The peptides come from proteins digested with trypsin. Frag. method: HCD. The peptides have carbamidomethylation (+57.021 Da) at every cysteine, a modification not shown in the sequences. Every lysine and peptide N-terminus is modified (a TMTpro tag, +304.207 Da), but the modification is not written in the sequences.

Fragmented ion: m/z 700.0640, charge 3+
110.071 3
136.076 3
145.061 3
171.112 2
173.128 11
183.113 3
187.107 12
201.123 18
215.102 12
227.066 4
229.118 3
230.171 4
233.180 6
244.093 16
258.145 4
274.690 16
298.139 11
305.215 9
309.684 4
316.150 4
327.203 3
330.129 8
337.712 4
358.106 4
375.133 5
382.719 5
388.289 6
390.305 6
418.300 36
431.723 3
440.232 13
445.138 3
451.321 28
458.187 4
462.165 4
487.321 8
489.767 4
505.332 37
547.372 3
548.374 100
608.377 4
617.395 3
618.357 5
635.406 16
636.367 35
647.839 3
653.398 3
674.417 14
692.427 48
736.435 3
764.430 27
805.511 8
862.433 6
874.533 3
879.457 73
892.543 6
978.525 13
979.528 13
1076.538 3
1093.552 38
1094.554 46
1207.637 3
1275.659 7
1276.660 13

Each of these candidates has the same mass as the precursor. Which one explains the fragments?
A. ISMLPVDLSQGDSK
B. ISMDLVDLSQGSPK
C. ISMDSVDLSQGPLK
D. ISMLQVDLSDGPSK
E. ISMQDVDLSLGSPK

(E)
Counting the matched b and y ions gives 4 for A, 8 for B, 4 for C, 6 for D and 14 for E.

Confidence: 99%
Identified fragments:
451.321 y1
548.374 y2
274.690 y2²⁺
635.406 y3
692.427 y4
805.511 y5
892.543 y6
418.300 b1
505.332 b2
636.367 b3
764.430 b4
879.457 b5
978.525 b6
1093.552 b7
617.395 y3-H2O
674.417 y4-H2O
337.712 y4-H2O²⁺
874.533 y6-H2O
487.321 b2-H2O
618.357 b3-H2O
862.433 b5-NH3
1275.659 b9-H2O
390.305 a1
608.377 a3
736.435 a4
145.061 int. GS
171.112 int. LG
173.128 int. LS-CO
183.113 int. LS-H2O
187.107 int. DV-CO
201.123 int. LS
215.102 int. DV
229.118 int. DL
244.093 int. QD
258.145 int. SLG
298.139 int. DLS-H2O
316.150 int. DLS
330.129 int. DVD
375.133 int. MQD
458.187 int. QDVD
462.165 int. SMQD
305.215 whole tag
979.528 b6 M+1
1094.554 b7 M+1